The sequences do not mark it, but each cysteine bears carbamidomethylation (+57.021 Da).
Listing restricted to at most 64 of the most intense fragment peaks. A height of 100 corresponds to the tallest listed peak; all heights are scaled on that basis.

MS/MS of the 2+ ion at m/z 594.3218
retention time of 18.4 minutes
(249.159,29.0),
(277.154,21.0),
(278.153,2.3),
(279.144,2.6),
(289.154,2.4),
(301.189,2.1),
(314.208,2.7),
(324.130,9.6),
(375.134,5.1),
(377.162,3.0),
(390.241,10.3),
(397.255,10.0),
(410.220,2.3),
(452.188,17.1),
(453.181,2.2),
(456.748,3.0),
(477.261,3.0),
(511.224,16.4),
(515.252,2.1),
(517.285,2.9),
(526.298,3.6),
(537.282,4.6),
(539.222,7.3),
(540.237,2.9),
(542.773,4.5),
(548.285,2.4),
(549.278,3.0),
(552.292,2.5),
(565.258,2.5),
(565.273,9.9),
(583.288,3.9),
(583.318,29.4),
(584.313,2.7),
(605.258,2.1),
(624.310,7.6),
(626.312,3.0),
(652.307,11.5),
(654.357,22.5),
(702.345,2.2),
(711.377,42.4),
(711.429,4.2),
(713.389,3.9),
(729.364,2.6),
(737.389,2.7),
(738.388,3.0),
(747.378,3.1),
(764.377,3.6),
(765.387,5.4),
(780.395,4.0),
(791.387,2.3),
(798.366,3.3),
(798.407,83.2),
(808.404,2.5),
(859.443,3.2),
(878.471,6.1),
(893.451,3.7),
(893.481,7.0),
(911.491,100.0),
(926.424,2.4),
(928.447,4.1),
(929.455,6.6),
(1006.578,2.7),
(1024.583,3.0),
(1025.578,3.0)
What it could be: {"YLLSGAGEHLK": "99%"}
Chemical formula: C54H86N14O16
Intensity explained: 66%
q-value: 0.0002
Source protein: Myosin-9 (MYH9, P35579)
Residues: 279-289
Cleavage: one end was not made by the enzyme
Residues whose order the peaks leave open: L10-K11
Identified fragments:
911.491	y_9
798.407	y_8
711.377	y_7
583.318	y_5
249.159	a_2
654.357	y_6
277.154	b_2
390.241	b_3
397.255	y_3
324.130	internal GEH
893.481	y_9-H2O
928.447	b_9
780.395	y_8-H2O
526.298	y_4
1025.578	y_10 isotope
1024.583	y_10
314.208	internal LLS
791.387	b_8

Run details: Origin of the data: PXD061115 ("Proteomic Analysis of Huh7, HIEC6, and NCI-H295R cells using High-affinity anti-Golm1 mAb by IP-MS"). Material from Homo sapiens was analysed. Sample conditions: strain: NCI-H295R; treatment: anti-Golm1 (GP73) antibody pull-down; extract: immunoprecipitation. The proteins were cleaved with trypsin. Instrument used: Bruker Daltonics timsTOF series.